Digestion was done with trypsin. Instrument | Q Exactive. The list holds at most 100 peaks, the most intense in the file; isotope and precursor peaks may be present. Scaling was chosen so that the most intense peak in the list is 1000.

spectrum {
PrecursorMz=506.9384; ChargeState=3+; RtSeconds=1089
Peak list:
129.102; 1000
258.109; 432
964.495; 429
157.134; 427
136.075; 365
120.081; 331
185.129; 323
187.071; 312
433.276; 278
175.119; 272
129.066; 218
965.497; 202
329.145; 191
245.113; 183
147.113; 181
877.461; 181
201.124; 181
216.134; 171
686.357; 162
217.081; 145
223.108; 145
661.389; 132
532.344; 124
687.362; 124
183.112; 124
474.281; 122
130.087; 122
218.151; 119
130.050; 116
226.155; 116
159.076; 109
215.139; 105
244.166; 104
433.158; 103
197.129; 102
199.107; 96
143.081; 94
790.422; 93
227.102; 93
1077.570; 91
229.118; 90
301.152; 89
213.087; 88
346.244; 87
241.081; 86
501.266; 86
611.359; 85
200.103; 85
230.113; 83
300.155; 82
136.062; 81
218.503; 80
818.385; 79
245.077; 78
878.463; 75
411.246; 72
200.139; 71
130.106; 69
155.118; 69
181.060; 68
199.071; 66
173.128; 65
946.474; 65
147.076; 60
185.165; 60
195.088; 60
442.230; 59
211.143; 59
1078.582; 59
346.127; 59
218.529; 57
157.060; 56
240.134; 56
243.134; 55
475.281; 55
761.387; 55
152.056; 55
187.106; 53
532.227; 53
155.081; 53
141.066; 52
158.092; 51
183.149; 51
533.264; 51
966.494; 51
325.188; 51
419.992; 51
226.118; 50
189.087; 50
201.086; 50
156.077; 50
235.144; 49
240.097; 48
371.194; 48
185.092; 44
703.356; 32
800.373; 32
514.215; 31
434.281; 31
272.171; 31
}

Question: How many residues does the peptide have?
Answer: 15 amino acid residues.

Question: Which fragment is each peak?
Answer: y1 +K = 147.11, y2 +A = 218.15, y3 +K = 346.24, y4 +S = 433.28, y5 +V = 532.34, y6 +E = 661.39, y7 +E = 790.42, y8 +S = 877.46, y9 +S = 964.50, y10 +I = 1077.57, y14(2+) = 703.36, b2 +IA = 185.13, b5 +AGE = 442.23, y1-H2O = 129.10, y1-NH3 = 130.09, y2-H2O = 200.14, y2-NH3 = 201.12, y9-H2O = 946.47, a2 = 157.13, prec-NH3(3+) = 501.27, internal AAG = 200.10, internal AGE-H2O = 240.10, internal AGE = 258.11, internal GEI = 300.16, internal AAGE = 329.15, internal SEE = 346.13, internal AGEI = 371.19, internal SSEE = 433.16, y1-H2O iso1 = 130.11, y4 iso1 = 434.28, y8 iso1 = 878.46, y9 iso1 = 965.50, y9 iso2 = 966.49, y10 iso1 = 1078.58

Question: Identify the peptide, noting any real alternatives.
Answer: IAAGEISSEEVSKAK
Reliability: secure, 99%

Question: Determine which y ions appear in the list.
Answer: y1, y2, y3, y4, y5, y6, y7, y8, y9, y10 and y14.

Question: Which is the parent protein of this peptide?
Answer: Cytochrome b-c1 complex subunit 2, mitochondrial (CC77DRAFT_1013978, A0A177D5I9, Alternaria alternata), residues 362 to 376; the same sequence is also encoded elsewhere (other genes: 1).

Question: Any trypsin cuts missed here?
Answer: 1 altogether: after K13.